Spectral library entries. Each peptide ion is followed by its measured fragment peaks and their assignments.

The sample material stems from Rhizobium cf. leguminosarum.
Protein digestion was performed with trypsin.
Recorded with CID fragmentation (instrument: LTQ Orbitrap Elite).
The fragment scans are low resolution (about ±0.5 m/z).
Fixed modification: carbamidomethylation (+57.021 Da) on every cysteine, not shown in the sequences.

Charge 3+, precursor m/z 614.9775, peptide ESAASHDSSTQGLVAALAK
[402.2, 16.2] = y(4)
[426.7, 12.4]
[427.0, 9.0]
[435.8, 16.3] = y(9)²⁺
[460.1, 10.5]
[460.5, 8.8]
[469.0, 24.2]
[469.6, 12.0]
[473.2, 45.6] = y(5)
[474.2, 13.4] = y(5)+i
[477.7, 7.6]
[486.3, 12.4] = y(10)²⁺
[486.5, 9.9]
[523.7, 32.2]
[524.1, 21.4]
[524.5, 11.7]
[527.2, 55.1]
[528.2, 11.6]
[533.2, 16.4]
[533.6, 9.0]
[542.1, 16.2]
[551.2, 21.7] = b(11)²⁺
[561.6, 12.3]
[562.2, 8.9]
[570.7, 29.2] = b(12)-H2O²⁺
[571.2, 20.3]
[572.3, 70.6] = y(6)
[573.3, 19.1]
[588.5, 7.3]
[591.4, 36.1]
[597.1, 74.5]
[598.3, 18.2]
[600.7, 10.4]
[603.0, 48.3]
[605.7, 8.0]
[606.2, 13.7]
[627.3, 16.4] = b(13)-H2O²⁺
[636.7, 7.7] = b(13)²⁺
[677.0, 13.9]
[683.2, 7.6]
[685.3, 32.0] = y(7)
[685.9, 17.4] = b(14)²⁺
[686.2, 16.9]
[703.2, 7.1]
[712.3, 32.4] = b(15)-H2O²⁺
[721.2, 7.6] = b(15)²⁺
[742.4, 100.0] = y(8)
[743.4, 38.6] = y(8)+i
[744.3, 7.5]
[756.8, 12.9] = b(16)²⁺
[767.2, 24.4] = b(8)-H2O
[778.3, 7.6] = y(16)²⁺
[813.8, 9.4]
[814.3, 17.3] = y(17)²⁺
[836.2, 10.6]
[854.3, 16.0] = b(9)-H2O
[855.2, 7.1] = b(9)-H2O+i
[870.5, 16.6] = y(9)
[871.4, 8.0] = y(9)+i
[886.4, 16.3]
[937.4, 7.5]
[955.2, 8.2]
[1140.5, 8.8]
[1141.4, 7.3]
Assignment confidence: high

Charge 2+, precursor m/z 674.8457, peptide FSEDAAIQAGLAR
[216.8, 7.1] = b(2)-H2O
[245.9, 11.6] = y(2)
[359.1, 19.2] = y(3)
[416.0, 33.2] = y(4)
[417.1, 9.3] = y(4)+i
[456.0, 7.5]
[479.0, 12.7] = b(4)
[487.2, 41.6] = y(5)
[488.2, 12.7] = y(5)+i
[532.1, 13.1] = b(5)-H2O
[550.0, 16.5] = b(5)
[557.7, 16.2] = y(11)²⁺
[593.2, 8.3]
[596.2, 9.1]
[601.3, 6.7] = y(12)²⁺
[603.0, 15.0] = b(6)-H2O
[615.3, 100.0] = y(6)
[616.1, 23.9] = y(6)+i
[619.6, 8.0]
[621.1, 29.6] = b(6)
[622.1, 12.4] = b(6)+i
[628.6, 10.2]
[629.1, 15.9]
[639.3, 17.9]
[640.9, 7.2]
[647.1, 9.7]
[653.0, 26.2]
[654.1, 9.6]
[656.2, 21.6]
[657.2, 54.7]
[658.1, 7.1]
[659.1, 6.7]
[659.6, 7.9]
[662.9, 13.8]
[665.2, 16.2]
[665.7, 22.4] = p-H2O²⁺
[666.1, 12.8]
[706.2, 7.7] = a(7)
[716.2, 16.4] = b(7)-H2O
[717.2, 9.4] = b(7)-H2O+i
[728.3, 72.6] = y(7)
[729.3, 22.8] = y(7)+i
[734.2, 35.3] = b(7)
[735.1, 8.0] = b(7)+i
[774.8, 7.0]
[799.4, 49.0] = y(8)
[800.3, 17.0] = y(8)+i
[844.3, 8.3] = b(8)-H2O
[862.3, 20.3] = b(8)
[870.4, 18.5] = y(9)
[871.3, 10.1] = y(9)+i
[889.3, 9.0]
[898.4, 6.7]
[933.3, 19.1] = b(9)
[985.4, 15.2] = y(10)
[986.5, 8.6] = y(10)+i
[990.1, 9.4]
[990.3, 10.2] = b(10)
[1017.3, 16.8]
[1017.6, 7.5]
[1018.2, 8.3]
[1103.5, 11.2] = b(11)
[1104.3, 9.4] = b(11)+i
[1114.4, 12.5] = y(11)
Assignment confidence: high

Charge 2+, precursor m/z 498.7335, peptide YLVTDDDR
[174.9, 4.4] = y(1)
[203.8, 1.1]
[212.9, 1.1]
[248.9, 37.1] = a(2)
[249.9, 5.0]
[273.9, 2.3]
[276.9, 44.1] = b(2)
[277.9, 5.6]
[289.9, 5.1] = y(2)
[314.0, 2.7]
[319.0, 4.0]
[328.1, 2.0]
[328.7, 1.1]
[330.9, 5.8]
[342.0, 2.2]
[343.1, 2.6]
[359.8, 1.3]
[360.5, 2.0]
[376.1, 18.0] = b(3)
[377.0, 1.4] = b(3)+i
[377.5, 5.1]
[378.0, 2.9]
[385.5, 1.4]
[397.1, 1.2]
[397.6, 3.7]
[405.0, 3.4] = y(3)
[411.2, 4.8]
[436.5, 1.1]
[456.5, 1.1]
[459.2, 1.5]
[477.1, 2.7] = b(4)
[480.1, 2.1]
[480.4, 1.5]
[481.0, 3.5]
[489.0, 1.7]
[489.6, 29.2] = p-H2O²⁺
[490.0, 21.6]
[490.8, 2.7]
[520.0, 6.8] = y(4)
[521.1, 2.0] = y(4)+i
[526.2, 6.4]
[526.9, 1.4]
[592.1, 1.4]
[621.1, 51.6] = y(5)
[622.1, 12.5] = y(5)+i
[635.0, 1.8]
[637.1, 1.1]
[654.5, 1.3]
[655.2, 6.4]
[656.3, 2.1]
[695.0, 1.2]
[703.2, 1.2]
[707.2, 4.8] = b(6)
[708.2, 1.6] = b(6)+i
[720.2, 100.0] = y(6)
[721.1, 35.3] = y(6)+i
[721.8, 1.4]
[723.1, 3.1]
[770.3, 1.3]
[783.2, 4.1]
[822.2, 4.4] = b(7)
[823.0, 1.2] = b(7)+i
[833.2, 3.2]
[833.5, 1.8]
Assignment confidence: high

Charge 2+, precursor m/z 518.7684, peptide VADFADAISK
[170.9, 16.2] = b(2)
[174.9, 8.1]
[214.9, 7.3]
[216.9, 39.6]
[233.9, 6.1] = y(2)
[243.0, 6.3]
[245.0, 22.0]
[245.9, 6.1]
[274.0, 56.4]
[274.9, 9.9]
[286.0, 15.9] = b(3)
[347.0, 7.5] = y(3)
[371.0, 5.1]
[388.0, 12.9]
[389.0, 18.2]
[392.0, 9.7]
[396.0, 29.0]
[396.5, 18.4]
[397.5, 27.7]
[398.0, 7.0]
[405.0, 13.5] = a(4)
[406.0, 7.3]
[418.0, 5.6] = y(4)
[433.0, 7.5] = b(4)
[439.1, 5.9]
[452.5, 6.7]
[473.1, 22.6]
[498.0, 5.4]
[499.2, 6.6]
[500.2, 14.8]
[500.5, 8.4]
[501.1, 40.2]
[502.1, 10.9]
[504.1, 8.1] = b(5)
[509.6, 34.7] = p-H2O²⁺
[510.0, 13.7]
[533.2, 13.2] = y(5)
[604.2, 36.6] = y(6)
[605.2, 6.3] = y(6)+i
[630.1, 6.5]
[631.3, 25.5]
[632.3, 8.0]
[644.2, 18.7]
[645.2, 5.2]
[652.3, 6.5]
[654.2, 6.2]
[693.1, 8.3]
[751.2, 26.0] = y(7)
[752.2, 6.4] = y(7)+i
[776.1, 5.1]
[791.3, 79.8]
[792.3, 38.4]
[793.3, 9.7]
[794.2, 20.8]
[803.2, 6.3] = b(8)
[852.3, 6.9]
[866.3, 100.0] = y(8)
[867.3, 38.7] = y(8)+i
[872.4, 8.4] = b(9)-H2O
[889.3, 12.0]
[890.3, 8.3] = b(9)
[904.3, 9.7]
[937.4, 17.2] = y(9)
[938.3, 6.3] = y(9)+i
Assignment confidence: high